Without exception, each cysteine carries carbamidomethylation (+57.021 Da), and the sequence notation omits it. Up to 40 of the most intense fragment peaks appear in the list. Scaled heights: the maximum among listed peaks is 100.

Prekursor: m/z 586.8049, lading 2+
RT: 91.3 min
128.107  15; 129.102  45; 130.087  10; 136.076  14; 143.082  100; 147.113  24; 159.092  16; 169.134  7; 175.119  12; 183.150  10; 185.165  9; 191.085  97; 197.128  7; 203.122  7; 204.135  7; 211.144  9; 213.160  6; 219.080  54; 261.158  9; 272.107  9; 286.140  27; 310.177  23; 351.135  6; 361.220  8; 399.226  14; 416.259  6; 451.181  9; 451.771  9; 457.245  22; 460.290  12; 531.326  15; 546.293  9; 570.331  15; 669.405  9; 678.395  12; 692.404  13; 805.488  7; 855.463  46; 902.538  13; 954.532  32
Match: SMVGEVLFYK [confident]
Modified residues: none
Mass error: +0.4 ppm
Cleavages seen: 7 of 9
Measured neutral mass: 1171.595 Da
Marked peaks: 191.09: a2, 219.08: b2, 855.46: y7, 129.10: y1-H2O, 954.53: y8, 286.14: internal-VGE, 147.11: y1, 310.18: y2, 457.25: y3, 570.33: y4, 399.23: internal-GEVL, 136.08: immonium Y, 130.09: y1-NH3, 669.41: y5, 185.17: internal-VL-CO, 261.16: internal-LF, 213.16: internal-VL

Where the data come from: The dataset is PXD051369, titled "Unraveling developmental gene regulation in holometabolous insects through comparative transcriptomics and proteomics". The sample material stems from Bombyx mori. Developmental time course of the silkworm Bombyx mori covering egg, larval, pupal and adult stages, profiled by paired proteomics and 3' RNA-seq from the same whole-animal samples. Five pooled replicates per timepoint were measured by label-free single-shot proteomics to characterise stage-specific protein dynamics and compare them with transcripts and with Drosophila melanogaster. Sample conditions: material: whole animal; time: pupa, day 3 post-pupation; stage: pupa. The protease here was trypsin. Spectra were recorded on Orbitrap Exploris 480 using HCD fragmentation.